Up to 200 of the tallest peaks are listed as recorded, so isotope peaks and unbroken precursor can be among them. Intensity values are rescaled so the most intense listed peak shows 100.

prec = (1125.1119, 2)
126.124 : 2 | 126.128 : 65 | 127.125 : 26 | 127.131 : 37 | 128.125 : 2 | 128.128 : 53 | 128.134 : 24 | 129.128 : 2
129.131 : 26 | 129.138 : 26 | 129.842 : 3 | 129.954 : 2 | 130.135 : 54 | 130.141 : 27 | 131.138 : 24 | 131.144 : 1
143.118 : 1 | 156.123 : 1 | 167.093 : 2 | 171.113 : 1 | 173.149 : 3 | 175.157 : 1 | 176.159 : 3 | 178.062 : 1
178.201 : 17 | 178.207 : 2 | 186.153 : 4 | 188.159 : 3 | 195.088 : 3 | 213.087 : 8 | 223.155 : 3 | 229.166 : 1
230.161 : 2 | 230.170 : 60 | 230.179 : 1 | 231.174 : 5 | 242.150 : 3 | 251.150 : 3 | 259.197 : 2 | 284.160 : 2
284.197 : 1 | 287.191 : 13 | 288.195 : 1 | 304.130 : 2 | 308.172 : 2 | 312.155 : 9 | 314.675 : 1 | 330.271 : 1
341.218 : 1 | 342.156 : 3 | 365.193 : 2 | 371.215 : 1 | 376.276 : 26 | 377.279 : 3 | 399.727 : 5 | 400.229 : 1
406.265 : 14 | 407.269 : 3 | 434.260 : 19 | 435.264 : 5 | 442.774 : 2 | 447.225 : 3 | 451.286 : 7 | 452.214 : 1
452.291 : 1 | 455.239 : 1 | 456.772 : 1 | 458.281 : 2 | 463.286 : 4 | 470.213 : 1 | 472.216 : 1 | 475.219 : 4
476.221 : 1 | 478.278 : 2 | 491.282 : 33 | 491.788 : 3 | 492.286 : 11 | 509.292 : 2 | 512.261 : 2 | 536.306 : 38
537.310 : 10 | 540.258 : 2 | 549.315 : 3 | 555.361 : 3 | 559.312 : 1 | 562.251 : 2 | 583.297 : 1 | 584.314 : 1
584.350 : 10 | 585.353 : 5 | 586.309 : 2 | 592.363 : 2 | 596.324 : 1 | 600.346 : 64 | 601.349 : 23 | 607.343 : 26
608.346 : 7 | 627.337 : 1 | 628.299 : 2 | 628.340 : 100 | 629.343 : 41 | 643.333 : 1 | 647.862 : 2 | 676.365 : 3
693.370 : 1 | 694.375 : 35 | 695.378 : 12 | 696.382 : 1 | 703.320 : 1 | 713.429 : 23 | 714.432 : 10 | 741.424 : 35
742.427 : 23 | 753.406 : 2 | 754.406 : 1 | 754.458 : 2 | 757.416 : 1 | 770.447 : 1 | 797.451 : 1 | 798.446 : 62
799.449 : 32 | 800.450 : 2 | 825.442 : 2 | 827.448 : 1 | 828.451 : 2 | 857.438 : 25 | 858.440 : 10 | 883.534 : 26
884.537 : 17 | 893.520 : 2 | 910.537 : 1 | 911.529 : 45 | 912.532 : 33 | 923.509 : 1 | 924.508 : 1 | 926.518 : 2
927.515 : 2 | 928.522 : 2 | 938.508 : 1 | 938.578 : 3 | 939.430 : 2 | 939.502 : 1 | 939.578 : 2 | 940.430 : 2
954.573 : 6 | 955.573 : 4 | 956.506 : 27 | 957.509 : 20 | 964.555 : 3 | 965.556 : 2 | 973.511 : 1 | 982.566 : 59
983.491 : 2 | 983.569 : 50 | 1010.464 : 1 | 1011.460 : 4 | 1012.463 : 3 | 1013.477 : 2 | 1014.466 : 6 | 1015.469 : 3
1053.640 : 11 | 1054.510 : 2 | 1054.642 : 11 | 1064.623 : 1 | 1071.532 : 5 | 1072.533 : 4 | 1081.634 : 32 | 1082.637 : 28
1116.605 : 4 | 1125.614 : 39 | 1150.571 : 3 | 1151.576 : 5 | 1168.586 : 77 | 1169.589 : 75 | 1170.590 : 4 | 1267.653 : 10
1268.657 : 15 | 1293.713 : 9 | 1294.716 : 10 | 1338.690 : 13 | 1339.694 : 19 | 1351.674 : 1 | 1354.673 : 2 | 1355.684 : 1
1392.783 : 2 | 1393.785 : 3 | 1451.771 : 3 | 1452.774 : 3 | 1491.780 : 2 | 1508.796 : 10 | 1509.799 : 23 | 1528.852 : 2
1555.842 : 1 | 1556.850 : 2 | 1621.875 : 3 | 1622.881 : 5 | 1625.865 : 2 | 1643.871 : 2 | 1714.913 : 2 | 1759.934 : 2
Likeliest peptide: (tmt)-GFGHIGIAVPDVYSAC(cam)K(tmt) (99%)
Molecular formula: C97[13C]8H163N23[15N]2O27S
Calculated monoisotopic mass: 2248.2080 Da
Matched intensity: 87%
Protein's organism: Mus musculus
Explained peaks: 126.124 = reporter | 126.128 = reporter | 127.125 = reporter | 127.131 = reporter | 128.125 = reporter | 128.128 = reporter | 128.134 = reporter | 129.128 = reporter | 129.131 = reporter | 129.138 = reporter | 130.135 = reporter | 130.141 = reporter | 131.138 = reporter | 131.144 = reporter | 143.118 = int. IG-CO | 167.093 = int. GH-CO | 171.113 = int. IG | 195.088 = int. GH | 213.087 = int. PD | 223.155 = int. HI-CO | 230.170 = cleaved tag | 231.174 = cleaved tag 13C | 242.150 = int. GIA | 251.150 = int. HI | 259.197 = a1 | 284.197 = int. IGI | 287.191 = b1 | 288.195 = b1 13C | 308.172 = int. GHI | 312.155 = int. VPD | 341.218 = int. GIAV | 342.156 = int. FGH | 365.193 = int. GHIG | 376.276 = y1 | 377.279 = y1 13C | 406.265 = a2 | 407.269 = a2 13C | 434.260 = b2 | 435.264 = b2 13C | 455.239 = int. FGHI | 463.286 = a3 | 475.219 = int. PDVY | 476.221 = int. PDVY 13C | 491.282 = b3 | 492.286 = b3 13C | 536.306 = y2 | 537.310 = y2 13C | 562.251 = int. PDVYS | 600.346 = a4 | 601.349 = a4 13C | 607.343 = y3 | 608.346 = y3 13C | 628.340 = b4 | 629.343 = b4 13C | 676.365 = y4-H2O | 694.375 = y4 | 695.378 = y4 13C | 696.382 = y4 13C2 | 713.429 = a5 | 714.432 = a5 13C | 741.424 = b5 | 742.427 = b5 13C | 770.447 = a6 | 798.446 = b6 | 799.449 = b6 13C | 800.450 = b6 13C2 | 857.438 = y5 | 858.440 = y5 13C | 883.534 = a7 | 884.537 = a7 13C | 893.520 = b7-H2O | 911.529 = b7 | 912.532 = b7 13C | 954.573 = a8 | 955.573 = a8 13C | 956.506 = y6 | 957.509 = y6 13C | 964.555 = b8-H2O | 965.556 = b8-H2O 13C | 973.511 = y16-NH3++ | 982.566 = b8 | 983.569 = b8 13C | 1053.640 = a9 | 1054.510 = y7-NH3 | 1054.642 = a9 13C | 1071.532 = y7 | 1072.533 = y7 13C | 1081.634 = b9 | 1082.637 = b9 13C | 1116.605 = parent-NH3++ | 1150.571 = y8-H2O | 1151.576 = y8-H2O 13C | 1168.586 = y8 | 1169.589 = y8 13C | 1170.590 = y8 13C2 | 1267.653 = y9 | 1268.657 = y9 13C | 1293.713 = b11 | 1294.716 = b11 13C | 1338.690 = y10 | 1339.694 = y10 13C | 1392.783 = b12 | 1451.771 = y11 | 1452.774 = y11 13C | 1491.780 = y12-NH3 | 1508.796 = y12 | 1555.842 = b13 | 1556.850 = b13 13C | 1621.875 = y13 | 1622.881 = y13 13C

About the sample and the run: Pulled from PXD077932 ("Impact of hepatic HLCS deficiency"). The specimen is from Mus musculus. Sample conditions: run type: fraction series; material: liver; genotype: Hlcs floxed; time: 24 h fasted; tmt mix: eGFP-injected control and iCre-injected Hlcs liver knockout; fraction: 11. Digestion enzyme: trypsin. The measurements used Orbitrap Fusion Lumos as the mass spectrometer and HCD for fragmentation.